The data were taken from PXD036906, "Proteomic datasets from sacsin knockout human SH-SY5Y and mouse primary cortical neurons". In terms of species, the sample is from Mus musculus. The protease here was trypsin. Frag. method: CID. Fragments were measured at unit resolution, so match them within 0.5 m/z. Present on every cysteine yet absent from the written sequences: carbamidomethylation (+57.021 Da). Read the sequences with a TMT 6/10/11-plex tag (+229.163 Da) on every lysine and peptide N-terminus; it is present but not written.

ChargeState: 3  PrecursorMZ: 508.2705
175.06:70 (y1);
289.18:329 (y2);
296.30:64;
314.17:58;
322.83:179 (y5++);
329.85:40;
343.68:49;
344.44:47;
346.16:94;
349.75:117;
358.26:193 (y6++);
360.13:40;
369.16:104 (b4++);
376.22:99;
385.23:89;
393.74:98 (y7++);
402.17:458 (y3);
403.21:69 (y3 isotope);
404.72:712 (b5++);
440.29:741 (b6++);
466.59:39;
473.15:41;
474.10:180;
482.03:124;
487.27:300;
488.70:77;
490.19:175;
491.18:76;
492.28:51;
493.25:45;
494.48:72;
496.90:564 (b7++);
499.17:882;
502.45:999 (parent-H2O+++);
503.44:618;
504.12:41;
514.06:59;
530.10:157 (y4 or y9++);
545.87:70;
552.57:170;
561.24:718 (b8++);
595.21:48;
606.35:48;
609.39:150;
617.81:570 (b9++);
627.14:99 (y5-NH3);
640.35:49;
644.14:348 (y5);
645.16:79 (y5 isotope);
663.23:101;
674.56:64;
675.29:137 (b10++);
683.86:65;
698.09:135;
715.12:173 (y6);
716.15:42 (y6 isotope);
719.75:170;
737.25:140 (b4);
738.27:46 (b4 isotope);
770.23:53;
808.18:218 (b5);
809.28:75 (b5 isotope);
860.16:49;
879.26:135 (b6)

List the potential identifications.
YASWAANQINR
Conf.: confident

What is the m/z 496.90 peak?
At m/z 496.90 the ion is b7++, which denotes the first 7 residues (YASWAAN), charge 2+.